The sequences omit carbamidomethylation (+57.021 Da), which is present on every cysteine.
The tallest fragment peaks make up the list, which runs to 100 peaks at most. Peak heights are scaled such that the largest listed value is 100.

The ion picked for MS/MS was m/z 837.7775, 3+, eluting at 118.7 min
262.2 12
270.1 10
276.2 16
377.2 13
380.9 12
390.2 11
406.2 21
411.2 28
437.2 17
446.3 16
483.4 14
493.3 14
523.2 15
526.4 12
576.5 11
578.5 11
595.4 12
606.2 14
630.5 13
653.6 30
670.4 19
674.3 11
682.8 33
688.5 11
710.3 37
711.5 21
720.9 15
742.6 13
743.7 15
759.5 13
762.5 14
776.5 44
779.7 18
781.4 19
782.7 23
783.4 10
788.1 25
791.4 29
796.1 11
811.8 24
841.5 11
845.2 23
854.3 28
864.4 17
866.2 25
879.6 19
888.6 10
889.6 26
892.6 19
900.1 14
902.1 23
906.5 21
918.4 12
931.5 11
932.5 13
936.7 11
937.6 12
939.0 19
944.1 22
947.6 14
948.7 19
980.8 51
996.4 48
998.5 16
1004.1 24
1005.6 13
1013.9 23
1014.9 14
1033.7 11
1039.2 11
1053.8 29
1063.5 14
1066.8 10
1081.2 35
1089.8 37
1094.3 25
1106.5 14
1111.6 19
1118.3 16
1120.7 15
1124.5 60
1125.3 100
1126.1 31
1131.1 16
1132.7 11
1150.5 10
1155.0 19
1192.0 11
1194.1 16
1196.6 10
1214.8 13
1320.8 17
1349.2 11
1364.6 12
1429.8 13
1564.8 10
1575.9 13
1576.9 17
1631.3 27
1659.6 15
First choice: ASLLTMAFLN(+0.98)GALDGVILGDYLSR
Match confidence: strong
Matched intensity: 16%
Backbone bonds with an ion: 8 of 23
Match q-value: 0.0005
Observed mass: 2510.311 Da
Assigned peaks:
262.2  y2
710.3  y6
936.7  y8
1320.8  y12
782.7  y15^2+
688.5  b7
1063.5  b10
1575.9  b16
845.2  b17^2+
1125.3  b22^2+
670.4  b7-H2O
1120.7  y21^2+ or b11
711.5  y6 M+1

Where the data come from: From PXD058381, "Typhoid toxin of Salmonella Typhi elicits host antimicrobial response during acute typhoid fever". organism=Homo sapiens. Conditions of this sample: material: blood plasma, immunodepleted of 14 abundant proteins. The proteins underwent trypsin digestion. Instrument used: LTQ Orbitrap Elite. Fragmentation used: CID. Fragments were measured at unit resolution, so match them within 0.5 m/z.